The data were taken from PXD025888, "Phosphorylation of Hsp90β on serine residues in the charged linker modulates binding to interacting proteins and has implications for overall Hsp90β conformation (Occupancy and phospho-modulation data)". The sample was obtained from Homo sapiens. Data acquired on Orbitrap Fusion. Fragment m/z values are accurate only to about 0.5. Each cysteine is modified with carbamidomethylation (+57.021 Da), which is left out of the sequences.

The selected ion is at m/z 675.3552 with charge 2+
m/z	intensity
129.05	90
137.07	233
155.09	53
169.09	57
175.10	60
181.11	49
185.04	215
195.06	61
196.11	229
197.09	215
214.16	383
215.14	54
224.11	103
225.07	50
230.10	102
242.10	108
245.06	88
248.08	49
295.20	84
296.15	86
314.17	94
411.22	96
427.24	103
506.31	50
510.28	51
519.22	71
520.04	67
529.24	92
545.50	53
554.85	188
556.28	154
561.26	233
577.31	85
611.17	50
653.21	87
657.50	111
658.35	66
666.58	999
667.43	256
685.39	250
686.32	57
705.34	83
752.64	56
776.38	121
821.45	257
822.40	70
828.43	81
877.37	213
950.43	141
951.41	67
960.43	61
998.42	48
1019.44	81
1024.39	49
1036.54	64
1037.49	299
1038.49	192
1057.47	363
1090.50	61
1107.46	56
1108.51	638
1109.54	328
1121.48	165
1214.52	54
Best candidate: QIASEK(+8)EEIER(+10)
Match confidence: 0.99
Calculated mass: 1348.6953 Da | Intensity explained: 58% | Bond coverage: 9 of 10 | Source protein: RalA-binding protein 1 (RALBP1, Q15311) | Position in protein: 506-516
Fragment annotation:
129.05	90	?
137.07	233	?
155.09	53	?
169.09	57	?
175.10	60	?
181.11	49	?
185.04	215	y1
195.06	61	?
196.11	229	?
197.09	215	?
214.16	383	a2
215.14	54	?
224.11	103	b2-H2O
225.07	50	?
230.10	102	?
242.10	108	b2
245.06	88	?
248.08	49	?
295.20	84	b3-H2O
296.15	86	b3-NH3 or y2-H2O
314.17	94	y2
411.22	96	y6++
427.24	103	y3
506.31	50	?
510.28	51	?
519.22	71	?
520.04	67	?
529.24	92	b5
545.50	53	?
554.85	188	y9++
556.28	154	y4
561.26	233	?
577.31	85	?
611.17	50	?
653.21	87	?
657.50	111	?
658.35	66	?
666.58	999	prec-H2O++
667.43	256	?
685.39	250	y5
686.32	57	y5 isotope
705.34	83	?
752.64	56	?
776.38	121	b7-H2O
821.45	257	y6
822.40	70	y6 isotope
828.43	81	?
877.37	213	?
950.43	141	y7
951.41	67	y7 isotope
960.43	61	?
998.42	48	?
1019.44	81	b9-NH3 or y8-H2O
1024.39	49	?
1036.54	64	b9
1037.49	299	y8
1038.49	192	y8 isotope
1057.47	363	?
1090.50	61	y9-H2O
1107.46	56	?
1108.51	638	y9
1109.54	328	y9 isotope
1121.48	165	?
1214.52	54	?